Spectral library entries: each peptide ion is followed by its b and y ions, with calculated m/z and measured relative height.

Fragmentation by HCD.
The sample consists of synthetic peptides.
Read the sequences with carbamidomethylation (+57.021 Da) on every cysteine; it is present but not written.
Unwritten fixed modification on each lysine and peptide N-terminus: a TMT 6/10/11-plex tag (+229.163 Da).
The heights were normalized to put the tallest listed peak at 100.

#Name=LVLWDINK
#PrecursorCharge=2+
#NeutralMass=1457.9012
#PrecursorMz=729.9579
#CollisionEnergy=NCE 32
(343.254,87) "b1"
(376.276,26) "y1"
(442.323,96) "b2"
(490.319,37) "y2"
(555.407,83) "b3"
(603.403,100) "y3"
(718.430,59) "y4"
(741.486,28) "b4"
(856.513,90) "b5"
(904.509,83) "y5"
(969.597,21) "b6"
(1017.593,77) "y6"
(1083.640,11) "b7"
(1116.661,60) "y7"
//

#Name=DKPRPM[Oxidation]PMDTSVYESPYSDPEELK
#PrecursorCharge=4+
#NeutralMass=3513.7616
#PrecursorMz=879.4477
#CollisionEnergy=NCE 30
(345.197,16) "b1"
(376.276,58) "y1"
(422.753,48) "y5 2+"
(489.360,33) "y2"
(577.637,10) "b11 3+"
(610.660,8) "b12 3+"
(618.402,33) "y3"
(653.840,17) "y9 2+"
(665.014,10) "b13 3+"
(697.356,5) "y10 2+"
(708.029,11) "b14 3+"
(737.039,11) "b15 3+"
(747.445,20) "y4"
(771.912,19) "b9 2+"
(822.436,4) "b10 2+"
(844.498,100) "y5"
(865.952,15) "b11 2+"
(891.098,6) "b19 3+"
(915.486,30) "b12 2+"
(959.525,14) "y6"
(997.018,15) "b13 2+"
(1046.557,19) "y7"
(1061.539,24) "b14 2+"
(1105.055,20) "b15 2+"
(1209.620,8) "y8"
(1235.113,4) "b17 2+"
(1306.673,8) "y9"
(1336.143,12) "b19 2+"
//

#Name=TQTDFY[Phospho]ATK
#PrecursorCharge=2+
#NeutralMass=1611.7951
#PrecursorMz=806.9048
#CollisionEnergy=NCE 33
(331.218,55) "b1"
(376.276,66) "y1"
(459.276,50) "b2"
(477.323,28) "y2"
(548.361,26) "y3"
(560.324,24) "b3"
(675.351,100) "b4"
(791.390,17) "y4"
(822.419,17) "b5"
(938.459,46) "y5"
(1053.486,14) "y6"
(1065.449,8) "b6"
(1136.486,11) "b7"
(1154.533,14) "y7"
//